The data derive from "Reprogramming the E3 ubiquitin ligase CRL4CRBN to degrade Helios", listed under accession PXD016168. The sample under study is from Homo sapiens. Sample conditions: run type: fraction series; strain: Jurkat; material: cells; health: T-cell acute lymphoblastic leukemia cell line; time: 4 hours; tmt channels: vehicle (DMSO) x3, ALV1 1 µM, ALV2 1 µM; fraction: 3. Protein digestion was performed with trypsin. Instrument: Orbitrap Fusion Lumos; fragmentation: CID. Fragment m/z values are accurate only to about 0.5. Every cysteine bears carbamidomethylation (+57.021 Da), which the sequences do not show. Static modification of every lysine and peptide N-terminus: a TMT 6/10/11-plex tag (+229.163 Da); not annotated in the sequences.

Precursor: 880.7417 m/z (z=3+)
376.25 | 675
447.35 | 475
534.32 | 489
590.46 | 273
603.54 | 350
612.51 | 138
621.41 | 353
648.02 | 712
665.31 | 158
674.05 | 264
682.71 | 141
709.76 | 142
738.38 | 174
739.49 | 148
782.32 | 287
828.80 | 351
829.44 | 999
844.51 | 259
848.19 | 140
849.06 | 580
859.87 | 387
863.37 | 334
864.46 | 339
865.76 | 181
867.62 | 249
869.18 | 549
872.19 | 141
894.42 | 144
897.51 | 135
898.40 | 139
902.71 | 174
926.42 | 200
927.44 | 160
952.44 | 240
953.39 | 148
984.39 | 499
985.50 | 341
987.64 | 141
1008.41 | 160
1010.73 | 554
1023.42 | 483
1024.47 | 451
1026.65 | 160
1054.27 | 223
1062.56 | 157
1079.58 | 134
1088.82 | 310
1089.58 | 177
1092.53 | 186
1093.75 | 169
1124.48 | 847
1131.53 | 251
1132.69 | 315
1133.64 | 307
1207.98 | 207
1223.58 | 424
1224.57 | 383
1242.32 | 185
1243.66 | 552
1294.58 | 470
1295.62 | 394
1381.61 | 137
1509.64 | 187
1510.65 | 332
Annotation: no ion series assigned
Matches: no reliable match
Neutral mass: 2639.203 Da